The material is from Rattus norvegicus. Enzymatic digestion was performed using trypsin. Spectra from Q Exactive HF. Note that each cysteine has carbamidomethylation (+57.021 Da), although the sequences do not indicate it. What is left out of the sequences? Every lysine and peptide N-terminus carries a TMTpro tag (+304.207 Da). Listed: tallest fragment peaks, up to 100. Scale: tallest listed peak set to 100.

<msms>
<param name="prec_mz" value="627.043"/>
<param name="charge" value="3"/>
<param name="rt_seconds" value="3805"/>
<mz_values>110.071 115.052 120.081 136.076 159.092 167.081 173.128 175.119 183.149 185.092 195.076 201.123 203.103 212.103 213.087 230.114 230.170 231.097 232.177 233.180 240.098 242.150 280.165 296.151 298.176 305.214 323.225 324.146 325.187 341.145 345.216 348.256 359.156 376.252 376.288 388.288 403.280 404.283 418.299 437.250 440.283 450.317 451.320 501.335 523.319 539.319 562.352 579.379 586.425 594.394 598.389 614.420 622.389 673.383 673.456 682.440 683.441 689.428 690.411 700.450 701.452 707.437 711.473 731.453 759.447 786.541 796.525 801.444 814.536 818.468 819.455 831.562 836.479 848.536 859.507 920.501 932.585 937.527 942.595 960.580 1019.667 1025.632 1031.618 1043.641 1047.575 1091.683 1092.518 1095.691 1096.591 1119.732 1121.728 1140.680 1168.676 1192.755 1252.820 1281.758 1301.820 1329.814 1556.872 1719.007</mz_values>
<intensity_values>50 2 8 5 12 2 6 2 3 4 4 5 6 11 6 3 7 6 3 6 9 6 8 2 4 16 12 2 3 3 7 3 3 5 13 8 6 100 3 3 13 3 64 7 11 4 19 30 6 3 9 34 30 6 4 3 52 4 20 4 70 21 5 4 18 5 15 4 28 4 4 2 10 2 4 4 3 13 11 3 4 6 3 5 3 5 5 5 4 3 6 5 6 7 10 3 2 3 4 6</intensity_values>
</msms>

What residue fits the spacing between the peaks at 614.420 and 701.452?
Measured gap 87.032 versus residue mass 87.032: a match to serine (S).

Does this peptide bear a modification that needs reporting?
No, nothing to report.

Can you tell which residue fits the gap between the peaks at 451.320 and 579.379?
The gap is 128.059, which matches glutamine (Q), residue mass 128.059.

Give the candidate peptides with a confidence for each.
VPLSLQTEQQK (99%)

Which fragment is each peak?
404.283 → b1
701.452 → b4
451.320 → y1
683.441 → b4-H2O
614.420 → b3
579.379 → y2
814.536 → b5
707.437 → y3
690.411 → y3-NH3
562.352 → y2-NH3
305.214 → whole tag
796.525 → b5-H2O
376.288 → a1
937.527 → y5
212.103 → internal QT-H2O
942.595 → b6
836.479 → y4
280.165 → internal PLS-H2O
501.335 → b2
242.150 → internal LQ
173.128 → internal LS-CO
231.097 → internal TE
1025.632 → b7-H2O
203.103 → internal TE-CO
586.425 → a3
213.087 → internal TE-H2O
201.123 → internal LS
1043.641 → b7
786.541 → a5
673.456 → a4
298.176 → internal PLS
818.468 → y4-H2O
819.455 → y4-NH3
920.501 → y5-NH3
539.319 → internal PLSLQ
689.428 → y3-H2O
341.145 → internal QTE-H2O
359.156 → internal QTE
1047.575 → y6-H2O
230.114 → internal QT

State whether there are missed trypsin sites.
Missed sites: 0.

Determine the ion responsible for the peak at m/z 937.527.
The ion at m/z 937.527 is y5, corresponding to the last 5 residues (TEQQK), charge 1+.

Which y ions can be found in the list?
y1, y2, y3, y4 and y5.

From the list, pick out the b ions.
b1, b2, b3, b4, b5, b6 and b7.